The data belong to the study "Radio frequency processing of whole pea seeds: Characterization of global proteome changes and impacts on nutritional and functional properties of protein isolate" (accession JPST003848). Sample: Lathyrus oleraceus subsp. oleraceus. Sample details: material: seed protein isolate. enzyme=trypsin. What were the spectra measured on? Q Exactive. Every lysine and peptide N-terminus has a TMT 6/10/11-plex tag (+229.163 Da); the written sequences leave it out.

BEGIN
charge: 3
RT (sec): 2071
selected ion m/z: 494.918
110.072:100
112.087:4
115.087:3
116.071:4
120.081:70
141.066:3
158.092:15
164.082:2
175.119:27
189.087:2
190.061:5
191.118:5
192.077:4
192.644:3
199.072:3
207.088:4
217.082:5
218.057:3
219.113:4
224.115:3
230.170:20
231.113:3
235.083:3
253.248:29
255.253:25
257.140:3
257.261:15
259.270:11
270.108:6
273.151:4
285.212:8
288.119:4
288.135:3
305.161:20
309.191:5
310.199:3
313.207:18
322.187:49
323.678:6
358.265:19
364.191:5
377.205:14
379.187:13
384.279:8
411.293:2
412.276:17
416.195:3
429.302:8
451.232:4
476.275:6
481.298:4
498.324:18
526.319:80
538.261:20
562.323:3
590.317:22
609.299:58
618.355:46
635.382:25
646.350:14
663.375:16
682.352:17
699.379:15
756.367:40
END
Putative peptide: M(ox)VNHFASEFR [0.99]
Matched intensity: 63% | Bond coverage: 9 of 9 | Precursor neutral mass: 1481.732 Da
Ions assigned: y1 (175.119), y2 (322.187), y3 (451.232), y4 (538.261), y5 (609.299), y6 (756.367), b1 (377.205), b2 (476.275), b3 (590.317), b4++ (364.191), y1-NH3 (158.092), y2-NH3 (305.161), b2-CH4SO (412.276), b3-CH4SO (526.319), b4-CH4SO (663.375), a3 (562.323), SE-CO internal (189.087), FA-CO internal (191.118), SE-H2O internal (199.072), SE internal (217.082), FA internal (219.113), ASE-H2O internal (270.108), ASE internal (288.119), imm(H) (110.072), imm(R-NH3) (112.087), imm(F) (120.081), tag ion (230.170)